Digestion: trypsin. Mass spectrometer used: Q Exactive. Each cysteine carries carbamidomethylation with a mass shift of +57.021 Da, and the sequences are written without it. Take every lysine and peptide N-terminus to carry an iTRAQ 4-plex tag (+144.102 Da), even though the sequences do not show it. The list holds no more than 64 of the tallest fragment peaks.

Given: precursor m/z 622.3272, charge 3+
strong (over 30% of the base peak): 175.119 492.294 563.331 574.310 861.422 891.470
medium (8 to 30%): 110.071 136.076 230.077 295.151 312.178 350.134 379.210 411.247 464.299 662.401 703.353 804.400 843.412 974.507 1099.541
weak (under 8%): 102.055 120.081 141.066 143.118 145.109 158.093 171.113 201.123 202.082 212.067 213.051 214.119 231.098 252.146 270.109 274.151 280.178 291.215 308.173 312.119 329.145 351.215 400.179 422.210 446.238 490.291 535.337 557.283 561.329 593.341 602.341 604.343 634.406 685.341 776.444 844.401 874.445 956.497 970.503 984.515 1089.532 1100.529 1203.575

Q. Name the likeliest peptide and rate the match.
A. YAIAVNDLGTEYVHR
Chance of being right: 99%

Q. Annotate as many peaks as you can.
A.
563.331	b4
861.422	y7
492.294	b3
891.470	b7
574.310	y4
175.119	y1
662.401	b5
379.210	b2
703.353	y5
804.400	y6
464.299	a3
312.178	y2
230.077	ND internal
843.412	y7-H2O
974.507	y8
295.151	y2-NH3
411.247	y3
136.076	Y immonium
110.071	H immonium
308.173	b1
1089.532	y9
844.401	y7-NH3
329.145	VND internal
145.109	intact tag
776.444	b6
214.119	VN internal
874.445	b7-NH3
685.341	y5-H2O
1203.575	y10
158.093	y1-NH3
535.337	a4
202.082	ND-CO internal
422.210	y7-H2O++
351.215	a2
143.118	AV-CO internal
557.283	y4-NH3
231.098	TE internal
102.055	E immonium
956.497	y8-H2O
171.113	AV internal
280.178	a1
634.406	a5

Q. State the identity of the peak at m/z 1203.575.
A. Assignment for m/z 1203.575: y10, i.e. the last 10 residues (NDLGTEYVHR), charge 1+.

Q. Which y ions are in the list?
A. y1, y2, y3, y4, y5, y6, y7, y8, y9 and y10.

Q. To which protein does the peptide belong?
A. Glutaminase kidney isoform, mitochondrial (Gls, D3Z7P3), residues 298 to 312.

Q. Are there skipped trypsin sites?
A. There are none.